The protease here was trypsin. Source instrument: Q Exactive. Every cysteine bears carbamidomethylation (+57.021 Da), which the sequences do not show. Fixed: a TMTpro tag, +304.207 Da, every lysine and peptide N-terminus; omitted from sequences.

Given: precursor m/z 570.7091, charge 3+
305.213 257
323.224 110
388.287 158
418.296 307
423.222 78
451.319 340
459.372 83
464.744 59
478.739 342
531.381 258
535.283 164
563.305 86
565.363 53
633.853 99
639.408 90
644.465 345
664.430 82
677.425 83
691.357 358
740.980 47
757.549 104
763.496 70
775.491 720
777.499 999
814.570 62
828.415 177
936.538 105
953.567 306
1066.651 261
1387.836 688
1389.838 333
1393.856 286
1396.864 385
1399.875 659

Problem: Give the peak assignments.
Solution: 451.319 = y1 | 953.567 = y6 | 1066.651 = y7 | 418.296 = b1 | 531.381 = b2 | 644.465 = b3 | 757.549 = b4 | 814.570 = b5 | 677.425 = y3-NH3 | 936.538 = y6-NH3 | 305.213 = whole tag

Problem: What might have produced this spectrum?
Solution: LLIIGTTSRK
Match probability: 0.99
Not ruled out: -

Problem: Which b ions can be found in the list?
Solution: b1, b2, b3, b4 and b5.